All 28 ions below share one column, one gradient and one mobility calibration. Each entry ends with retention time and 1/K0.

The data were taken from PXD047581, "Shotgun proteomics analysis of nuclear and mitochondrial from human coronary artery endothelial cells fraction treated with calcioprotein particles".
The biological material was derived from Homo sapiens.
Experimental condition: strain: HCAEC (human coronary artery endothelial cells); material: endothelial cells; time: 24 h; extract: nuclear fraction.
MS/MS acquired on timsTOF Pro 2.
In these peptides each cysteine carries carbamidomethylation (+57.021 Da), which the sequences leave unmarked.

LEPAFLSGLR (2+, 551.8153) RT 36.9 min; 1/K0 = 0.867
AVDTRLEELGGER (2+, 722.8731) RT 18.1 min; 1/K0 = 0.995
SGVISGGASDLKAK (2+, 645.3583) RT 11.3 min; 1/K0 = 1.005
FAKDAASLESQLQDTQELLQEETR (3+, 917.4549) RT 43.3 min; 1/K0 = 0.977
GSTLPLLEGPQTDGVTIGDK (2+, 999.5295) RT 44.6 min; 1/K0 = 1.156
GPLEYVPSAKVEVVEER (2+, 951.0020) RT 30.8 min; 1/K0 = 1.127
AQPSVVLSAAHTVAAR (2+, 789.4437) RT 22.2 min; 1/K0 = 1.108
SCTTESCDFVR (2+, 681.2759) RT 13.0 min; 1/K0 = 0.938
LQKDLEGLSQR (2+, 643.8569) RT 12.6 min; 1/K0 = 0.962
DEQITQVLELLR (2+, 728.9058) RT 50.6 min; 1/K0 = 0.987
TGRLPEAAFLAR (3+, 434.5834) RT 24.3 min; 1/K0 = 0.771
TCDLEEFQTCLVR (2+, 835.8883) RT 34.2 min; 1/K0 = 1.054
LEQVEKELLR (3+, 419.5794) RT 19.3 min; 1/K0 = 0.745
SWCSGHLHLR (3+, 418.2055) RT 12.4 min; 1/K0 = 0.722
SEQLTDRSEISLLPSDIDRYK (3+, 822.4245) RT 33.8 min; 1/K0 = 1.015
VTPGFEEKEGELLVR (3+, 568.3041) RT 26.7 min; 1/K0 = 0.822
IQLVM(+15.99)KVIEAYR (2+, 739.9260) RT 34.3 min; 1/K0 = 1.046
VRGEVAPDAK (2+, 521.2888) RT 7.3 min; 1/K0 = 0.851
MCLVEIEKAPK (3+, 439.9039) RT 21.2 min; 1/K0 = 0.788
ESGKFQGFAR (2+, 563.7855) RT 10.7 min; 1/K0 = 0.875
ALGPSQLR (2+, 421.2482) RT 14.2 min; 1/K0 = 0.782
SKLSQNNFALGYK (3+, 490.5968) RT 17.9 min; 1/K0 = 0.726
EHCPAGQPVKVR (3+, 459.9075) RT 7.6 min; 1/K0 = 0.783
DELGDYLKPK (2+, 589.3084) RT 22.1 min; 1/K0 = 0.918
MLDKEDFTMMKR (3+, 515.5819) RT 19.5 min; 1/K0 = 0.811
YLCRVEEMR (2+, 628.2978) RT 12.3 min; 1/K0 = 0.946
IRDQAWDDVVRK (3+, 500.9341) RT 14.9 min; 1/K0 = 0.798
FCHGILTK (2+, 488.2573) RT 11.2 min; 1/K0 = 0.824